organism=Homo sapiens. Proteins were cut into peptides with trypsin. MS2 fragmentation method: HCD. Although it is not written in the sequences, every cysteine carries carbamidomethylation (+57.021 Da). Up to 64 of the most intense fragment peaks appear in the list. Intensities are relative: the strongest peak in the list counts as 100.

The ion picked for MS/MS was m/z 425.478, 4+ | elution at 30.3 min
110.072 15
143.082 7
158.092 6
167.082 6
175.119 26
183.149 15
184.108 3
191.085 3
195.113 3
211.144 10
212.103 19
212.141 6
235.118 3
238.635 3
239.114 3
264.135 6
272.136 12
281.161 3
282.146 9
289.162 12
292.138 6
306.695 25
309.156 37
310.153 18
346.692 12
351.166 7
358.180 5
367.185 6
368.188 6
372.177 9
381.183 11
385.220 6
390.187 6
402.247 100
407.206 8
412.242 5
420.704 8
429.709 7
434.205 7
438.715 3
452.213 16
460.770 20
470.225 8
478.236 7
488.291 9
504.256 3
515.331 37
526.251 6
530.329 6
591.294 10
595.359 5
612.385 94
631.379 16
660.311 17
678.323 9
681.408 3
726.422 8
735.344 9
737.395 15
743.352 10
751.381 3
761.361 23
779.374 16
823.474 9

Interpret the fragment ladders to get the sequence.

For precursor m/z 425.478 and charge 4+: neutral mass 1697.883 Da.

For the y series, read from the C-terminus and start from water plus a proton (19.018):
y1 175.119: +156.101 = R
y2 289.162: +114.043 = N
y3 402.247: +113.085 = L/I
y4 515.331: +113.084 = L/I
y5 612.385: +97.054 = P
y6 726.422: +114.037 = N
y7 823.474: +97.052 = P
Intact peptide (MH+) less the final y ion: 875.42 = residues left unassigned

b ions in order from the N-terminus, measured from a proton (1.007):
b ion 310.153: +309.146 = residues left unassigned
b ion 407.206: +97.053 = P
b ion 504.256: +97.050 = P
b ion 591.294: +87.038 = S
b ion 678.323: +87.029 = S
b ion 779.374: +101.051 = T

From b 779.374, y 823.474 and the neutral mass: 97.05 = P

Sequence with mass gaps: [309.146 Da]PPSSTPPNPLLNR. Mass does not tell L from I, so L stands for either.

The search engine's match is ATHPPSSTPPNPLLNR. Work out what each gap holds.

ATH weighs 309.144, for the gap of 309.146.
Whole peptide: calculated 1697.885 Da, measured 1697.883.

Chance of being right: 99%
Annotation: [(175.119, "y1"), (289.162, "y2"), (402.247, "y3"), (515.331, "y4"), (612.385, "y5"), (306.695, "y5++"), (726.422, "y6"), (823.474, "y7"), (412.242, "y7++"), (460.770, "y8++"), (310.153, "b3"), (407.206, "b4"), (504.256, "b5"), (591.294, "b6"), (678.323, "b7"), (779.374, "b8"), (390.187, "b8++"), (438.715, "b9++"), (158.092, "y1-NH3"), (272.136, "y2-NH3"), (385.220, "y3-NH3"), (595.359, "y5-NH3"), (292.138, "b3-H2O"), (660.311, "b7-H2O"), (761.361, "b8-H2O"), (381.183, "b8-H2O++"), (429.709, "b9-H2O++"), (478.236, "b10-H2O++"), (183.149, "int PL-CO"), (184.108, "int PN-CO"), (195.113, "int PP"), (211.144, "int PL"), (212.103, "int PN"), (235.118, "int HP"), (239.114, "int TH"), (264.135, "int PPS-H2O"), (282.146, "int PPS"), (309.156, "int PPN"), (470.225, "int PPSST"), (110.072, "imm H")]